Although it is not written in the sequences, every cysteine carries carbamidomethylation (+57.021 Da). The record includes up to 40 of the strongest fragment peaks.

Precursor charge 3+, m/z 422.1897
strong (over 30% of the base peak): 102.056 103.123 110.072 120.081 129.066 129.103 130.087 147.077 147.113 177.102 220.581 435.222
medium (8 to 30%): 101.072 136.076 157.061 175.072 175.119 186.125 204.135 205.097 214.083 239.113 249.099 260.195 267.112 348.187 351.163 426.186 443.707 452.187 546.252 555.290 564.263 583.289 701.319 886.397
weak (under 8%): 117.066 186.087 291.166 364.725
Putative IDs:
* SSGFGQHESGSGK: very high, 99%
PTMs: none | Calculated mass: 1263.5480 Da | Precursor mass error: -0.6 ppm | Matched intensity: 75% | Bond coverage: 9 of 12 | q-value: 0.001 | Protein: Filaggrin-2 (FLG2, Q5D862) | Protein positions: 971-983 | Organism: Homo sapiens | Neutral mass: 1263.547 Da | Specificity: one end was not made by the enzyme
Fragment ions: 147.113 -> y1, 204.135 -> y2, 291.166 -> y3, 348.187 -> y4, 435.222 -> y5, 564.263 -> y6, 701.319 -> y7, 351.163 -> y7 2+, 886.397 -> y9, 443.707 -> y9 2+, 175.072 -> b2, 129.103 -> y1-H2O, 130.087 -> y1-NH3, 186.125 -> y2-H2O, 546.252 -> y6-H2O, 157.061 -> b2-H2O, 214.083 -> b3-H2O, 147.077 -> a2, 177.102 -> int. GF-CO, 186.087 -> int. GQ, 205.097 -> int. GF, 452.187 -> int. GQHE, 101.072 -> imm Q, 102.056 -> imm E, 110.072 -> imm H, 120.081 -> imm F

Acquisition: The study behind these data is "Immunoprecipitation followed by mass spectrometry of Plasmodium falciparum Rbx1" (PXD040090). The sample analysed here came from Plasmodium falciparum 3D7. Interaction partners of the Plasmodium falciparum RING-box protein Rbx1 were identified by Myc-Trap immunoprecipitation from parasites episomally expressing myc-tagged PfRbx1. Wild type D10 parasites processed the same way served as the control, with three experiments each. Experimental condition: genotype: episomal PfRbx1-myc expression; treatment: Myc-Trap immunoprecipitation; extract: anti-Myc immunoprecipitate eluate. Protein digestion was performed with trypsin. Instrument used: Q Exactive HF. Fragmentation used: HCD.